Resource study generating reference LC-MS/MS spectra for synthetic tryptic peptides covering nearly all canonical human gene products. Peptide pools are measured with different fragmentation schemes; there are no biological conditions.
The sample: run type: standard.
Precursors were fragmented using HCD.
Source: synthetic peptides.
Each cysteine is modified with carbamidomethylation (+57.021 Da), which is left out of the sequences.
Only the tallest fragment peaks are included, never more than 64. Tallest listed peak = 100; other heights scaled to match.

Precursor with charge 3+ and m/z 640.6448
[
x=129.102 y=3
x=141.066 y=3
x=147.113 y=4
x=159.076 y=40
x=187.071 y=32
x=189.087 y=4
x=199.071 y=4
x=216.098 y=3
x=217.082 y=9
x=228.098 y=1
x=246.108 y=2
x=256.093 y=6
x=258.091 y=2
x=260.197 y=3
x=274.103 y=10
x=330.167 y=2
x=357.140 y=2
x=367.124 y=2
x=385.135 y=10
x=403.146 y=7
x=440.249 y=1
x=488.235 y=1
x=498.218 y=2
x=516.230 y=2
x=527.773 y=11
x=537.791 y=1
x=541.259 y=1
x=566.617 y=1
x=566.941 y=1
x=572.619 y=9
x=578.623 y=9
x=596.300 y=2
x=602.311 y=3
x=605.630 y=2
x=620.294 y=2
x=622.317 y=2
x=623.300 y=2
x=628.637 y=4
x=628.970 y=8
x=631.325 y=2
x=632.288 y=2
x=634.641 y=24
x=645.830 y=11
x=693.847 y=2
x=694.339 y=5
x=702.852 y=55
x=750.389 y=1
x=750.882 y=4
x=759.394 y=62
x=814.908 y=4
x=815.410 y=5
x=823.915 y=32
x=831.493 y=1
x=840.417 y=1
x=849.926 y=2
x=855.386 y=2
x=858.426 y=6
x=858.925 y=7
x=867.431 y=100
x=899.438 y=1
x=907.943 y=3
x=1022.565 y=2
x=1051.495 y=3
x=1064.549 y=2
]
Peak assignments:
y1 +K: 147.11
y2 +I: 260.20
y7: 831.49
y9++ +QD: 537.79
y10++ +E: 602.31
y11++ +S: 645.83
y12++ +N: 702.85
y13++ +I: 759.39
y14++ +E: 823.92
y15++ +S: 867.43
y15+++: 578.62
b2 +DA: 187.07
b3 +S: 274.10
b4 +E: 403.15
b5 +I: 516.23
y1-H2O: 129.10
y12-H2O++: 693.85
y12-NH3++: 694.34
y13-H2O++: 750.39
y13-NH3++: 750.88
y14-H2O++: 814.91
y15-H2O++: 858.43
y15-NH3++: 858.93
b3-H2O: 256.09
b4-H2O: 385.14
b5-H2O: 498.22
a2: 159.08
a3: 246.11
a5: 488.24
parent-H2O+++: 634.64
internal SE-CO: 189.09
internal SE-H2O: 199.07
internal SE: 217.08
internal SEI: 330.17
y14-H2O++ isotope: 815.41
Sequence: DASEINSEQDKENSLIK
Probability correct: 0.99
Next best: n/a
Elemental formula: C78H130N22O34
Precursor mass error: +0.3 ppm
Share of listed intensity explained: 86%
Backbone bonds with an ion: 10 of 16
Neutral mass: 1918.913 Da